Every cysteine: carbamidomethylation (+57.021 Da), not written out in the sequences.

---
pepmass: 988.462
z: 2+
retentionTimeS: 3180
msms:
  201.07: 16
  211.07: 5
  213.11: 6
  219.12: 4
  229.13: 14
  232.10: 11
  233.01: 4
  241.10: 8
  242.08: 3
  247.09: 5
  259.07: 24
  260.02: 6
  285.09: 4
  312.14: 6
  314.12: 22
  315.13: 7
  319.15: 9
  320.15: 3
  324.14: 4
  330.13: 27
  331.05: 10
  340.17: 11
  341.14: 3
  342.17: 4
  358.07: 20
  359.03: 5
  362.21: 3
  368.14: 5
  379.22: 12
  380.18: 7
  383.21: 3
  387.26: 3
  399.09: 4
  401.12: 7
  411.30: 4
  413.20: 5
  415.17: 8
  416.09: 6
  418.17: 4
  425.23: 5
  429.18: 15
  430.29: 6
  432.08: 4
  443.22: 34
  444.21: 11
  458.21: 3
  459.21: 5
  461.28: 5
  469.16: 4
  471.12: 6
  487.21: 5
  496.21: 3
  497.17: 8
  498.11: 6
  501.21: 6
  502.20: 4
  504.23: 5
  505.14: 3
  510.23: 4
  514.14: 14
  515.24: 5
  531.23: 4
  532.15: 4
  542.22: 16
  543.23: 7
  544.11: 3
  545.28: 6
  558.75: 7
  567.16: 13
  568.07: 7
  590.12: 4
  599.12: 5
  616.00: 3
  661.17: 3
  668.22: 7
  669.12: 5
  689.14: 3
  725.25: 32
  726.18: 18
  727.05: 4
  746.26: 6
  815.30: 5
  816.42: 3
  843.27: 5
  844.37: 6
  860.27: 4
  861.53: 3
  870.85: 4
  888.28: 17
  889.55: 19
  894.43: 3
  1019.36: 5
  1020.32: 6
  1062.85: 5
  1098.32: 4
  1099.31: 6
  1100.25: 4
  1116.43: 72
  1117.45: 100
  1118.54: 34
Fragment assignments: 232.10 y2, 379.22 y3, 510.23 y4, 567.16 y5, 668.22 y6, 725.25 y7, 888.28 y8, 1019.36 y9, 1116.43 y10, 314.12 b3, 443.22 b4, 542.22 b5, 746.26 b7, 860.27 b8, 425.23 b4-H2O, 843.27 b8-NH3, 415.17 a4, 514.14 a5, 444.21 b4 isotope, 543.23 b5 isotope, 726.18 y7 isotope
ID: LAEEVFGNPMYGTGMFGR (secure, 99%)
Chemical formula: C88H130N22O26S2 | Theoretical neutral mass: 1974.8968 Da | Share of listed intensity explained: 34% | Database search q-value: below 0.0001 | Species: Bacillus subtilis

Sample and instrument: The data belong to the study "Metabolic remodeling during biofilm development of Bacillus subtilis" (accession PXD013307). Organism: Bacillus subtilis subsp. subtilis NCIB 3610 = ATCC 6051 = DSM 10. Protease: trypsin. Fragmentation by HCD. Fragments were measured at unit resolution, so match them within 0.5 m/z.